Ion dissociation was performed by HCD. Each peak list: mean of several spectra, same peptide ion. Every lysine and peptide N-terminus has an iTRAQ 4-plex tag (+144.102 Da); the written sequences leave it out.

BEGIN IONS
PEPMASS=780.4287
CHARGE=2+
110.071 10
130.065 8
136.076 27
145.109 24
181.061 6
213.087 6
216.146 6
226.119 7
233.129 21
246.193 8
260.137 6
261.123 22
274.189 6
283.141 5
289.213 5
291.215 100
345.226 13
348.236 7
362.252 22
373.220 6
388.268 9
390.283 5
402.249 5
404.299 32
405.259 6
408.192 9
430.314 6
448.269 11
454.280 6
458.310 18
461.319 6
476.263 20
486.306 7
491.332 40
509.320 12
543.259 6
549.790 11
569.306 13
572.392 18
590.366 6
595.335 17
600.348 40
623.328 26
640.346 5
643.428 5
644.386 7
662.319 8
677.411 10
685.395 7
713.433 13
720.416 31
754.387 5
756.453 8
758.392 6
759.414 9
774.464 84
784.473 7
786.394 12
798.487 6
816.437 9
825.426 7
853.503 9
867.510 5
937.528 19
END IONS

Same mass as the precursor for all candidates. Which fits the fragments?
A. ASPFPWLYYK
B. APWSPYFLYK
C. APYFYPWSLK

It's C: APYFYPWSLK.

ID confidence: almost certain
Identified fragments:
136.076: imm. Y
145.109: tag ion
216.146: b1
233.129: internal-PY-CO
261.123: internal-PY
274.189: y1-NH3
291.215: y1
404.299: y2
408.192: internal-PYF
448.269: a3
476.263: b3
491.332: y3
595.335: a4
623.328: b4
677.411: y4
756.453: y5-H2O
758.392: a5
774.464: y5
786.394: b5
937.528: y6